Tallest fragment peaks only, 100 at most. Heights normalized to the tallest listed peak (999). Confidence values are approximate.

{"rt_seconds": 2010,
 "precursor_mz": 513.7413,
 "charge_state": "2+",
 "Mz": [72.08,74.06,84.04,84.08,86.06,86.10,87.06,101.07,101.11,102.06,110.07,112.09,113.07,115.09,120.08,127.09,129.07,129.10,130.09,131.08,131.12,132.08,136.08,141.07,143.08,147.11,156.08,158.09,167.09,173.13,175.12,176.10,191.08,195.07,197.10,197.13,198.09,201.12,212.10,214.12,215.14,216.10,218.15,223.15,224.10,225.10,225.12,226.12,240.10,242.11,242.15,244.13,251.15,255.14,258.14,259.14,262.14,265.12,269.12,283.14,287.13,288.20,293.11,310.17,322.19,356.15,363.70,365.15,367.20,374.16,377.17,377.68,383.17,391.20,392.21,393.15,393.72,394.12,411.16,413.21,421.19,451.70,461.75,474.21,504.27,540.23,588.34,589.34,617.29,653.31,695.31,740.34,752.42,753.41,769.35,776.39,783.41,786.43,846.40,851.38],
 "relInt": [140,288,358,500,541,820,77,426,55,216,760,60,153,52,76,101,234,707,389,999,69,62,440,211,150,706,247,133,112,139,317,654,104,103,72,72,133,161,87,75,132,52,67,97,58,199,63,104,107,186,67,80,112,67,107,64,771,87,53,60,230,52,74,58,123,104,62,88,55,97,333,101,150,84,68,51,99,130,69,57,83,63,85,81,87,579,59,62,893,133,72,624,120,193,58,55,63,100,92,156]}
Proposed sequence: [+57.0215]-TQSIYDDK (75%)
Fragment annotation:
  74.06 immonium T
  84.04 immonium Q-NH3
  84.08 immonium K-NH3
  86.10 immonium L/I
  101.07 immonium Q
  101.11 immonium K
  129.10 y(1)-H2O
  130.09 y(1)-NH3
  131.08 a(1)
  136.08 immonium Y
  147.11 y(1)
  244.13 y(2)-H2O
  259.14 a(2)
  262.14 y(2)
  269.12 b(2)-H2O
  287.13 b(2)
  356.15 b(3)-H2O
  374.16 b(3)
  377.17 y(3)
  394.12 int YDD
  540.23 y(4)
  653.31 y(5)
  740.34 y(6)
  851.38 y(7)-NH3

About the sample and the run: Material from Mus musculus was analysed. Experimental condition: genotype: wild type. Protease: trypsin. Run on Q Exactive Plus, fragmented with HCD.